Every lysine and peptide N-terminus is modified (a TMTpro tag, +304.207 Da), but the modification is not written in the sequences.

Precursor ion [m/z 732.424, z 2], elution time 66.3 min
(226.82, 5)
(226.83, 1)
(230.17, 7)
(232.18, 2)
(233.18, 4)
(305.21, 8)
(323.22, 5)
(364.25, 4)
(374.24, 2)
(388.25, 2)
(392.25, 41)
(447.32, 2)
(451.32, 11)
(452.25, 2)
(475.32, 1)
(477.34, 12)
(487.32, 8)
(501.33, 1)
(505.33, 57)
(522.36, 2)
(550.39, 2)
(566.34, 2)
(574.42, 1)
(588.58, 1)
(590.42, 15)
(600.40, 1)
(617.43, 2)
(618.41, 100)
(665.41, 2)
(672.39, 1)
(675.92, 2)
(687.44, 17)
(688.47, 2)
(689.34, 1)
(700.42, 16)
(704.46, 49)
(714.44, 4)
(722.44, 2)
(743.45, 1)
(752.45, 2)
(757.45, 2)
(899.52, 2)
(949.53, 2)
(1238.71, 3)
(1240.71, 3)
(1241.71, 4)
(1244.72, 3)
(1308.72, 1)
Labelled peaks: {"451.32": "y1", "566.34": "y2", "665.41": "y3", "752.45": "y4", "899.52": "y5", "452.25": "b1", "501.33": "b2-CH4SO", "949.53": "b6-CH4SO", "700.42": "precursor-CH4SO 2+", "305.21": "tag ion"}
Putative peptide: M(+15.99)IFSVDK
Reliability: 0.90
Modified residues: oxidation on M1 | Molecular formula: C54[13C]14H112N10[15N]4O18S | Theoretical neutral mass: 1462.8351 Da | Backbone bonds with an ion: 6 of 6 | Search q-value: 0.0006 | Observed mass: 1462.833 Da | Residues whose order the peaks leave open: none

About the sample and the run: The peptides result from digestion with trypsin. The mass spectrometer was Orbitrap Fusion Lumos.